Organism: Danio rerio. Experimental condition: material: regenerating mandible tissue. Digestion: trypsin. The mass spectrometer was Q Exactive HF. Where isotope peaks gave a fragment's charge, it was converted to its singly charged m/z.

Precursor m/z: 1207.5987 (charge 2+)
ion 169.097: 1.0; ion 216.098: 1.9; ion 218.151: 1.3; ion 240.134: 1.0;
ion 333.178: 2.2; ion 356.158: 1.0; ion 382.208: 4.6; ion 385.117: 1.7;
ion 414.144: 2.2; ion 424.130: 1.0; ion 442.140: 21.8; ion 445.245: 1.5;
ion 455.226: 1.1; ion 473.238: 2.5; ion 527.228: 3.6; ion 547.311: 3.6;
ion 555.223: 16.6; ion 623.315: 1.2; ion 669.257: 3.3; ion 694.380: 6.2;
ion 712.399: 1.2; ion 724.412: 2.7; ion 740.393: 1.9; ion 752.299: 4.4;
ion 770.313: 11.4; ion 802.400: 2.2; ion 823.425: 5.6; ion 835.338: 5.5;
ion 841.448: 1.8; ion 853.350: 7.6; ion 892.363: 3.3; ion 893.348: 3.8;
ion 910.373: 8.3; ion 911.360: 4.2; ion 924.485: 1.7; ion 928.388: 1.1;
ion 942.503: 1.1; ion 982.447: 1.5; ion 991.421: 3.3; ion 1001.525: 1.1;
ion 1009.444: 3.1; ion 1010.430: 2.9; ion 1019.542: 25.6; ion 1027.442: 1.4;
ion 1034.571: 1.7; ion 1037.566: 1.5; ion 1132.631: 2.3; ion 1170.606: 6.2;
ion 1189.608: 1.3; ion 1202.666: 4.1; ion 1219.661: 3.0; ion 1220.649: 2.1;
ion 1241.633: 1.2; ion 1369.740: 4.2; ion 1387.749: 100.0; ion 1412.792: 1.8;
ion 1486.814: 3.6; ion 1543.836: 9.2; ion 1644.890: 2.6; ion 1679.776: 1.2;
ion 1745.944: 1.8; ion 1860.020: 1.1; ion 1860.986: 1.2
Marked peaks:
ion	m/z
y2 +AK	218.15
y3 +D	333.18
y5 +TI	547.31
y6 +F	694.38
y7 +E	823.43
y9 +PV	1019.54
y10 +L	1132.63
y11 +S	1219.66
y13 +PA	1387.75
y14 +V	1486.81
y15 +G	1543.84
y16 +T	1644.89
y17 +T	1745.94
b4	385.12
b5 +G	442.14
b6 +L	555.22
b7 +N	669.26
b8 +T	770.31
b10 +TG	928.39
b11 +V	1027.44
y9-H2O	1001.53
y13-H2O	1369.74
b5-H2O	424.13
b8-H2O	752.30
b9-H2O	853.35
b10-H2O	910.37
b10-NH3	911.36
b11-H2O	1009.44
b11-NH3	1010.43
a5	414.14
a6	527.23
internal PA	169.10
internal NT	216.10
internal PGLN	382.21
internal PVEF	473.24
Putative peptide: C[Pyro-carbamidomethyl]SGPGLNTTGVPASLPVEFTIDAK [moderate]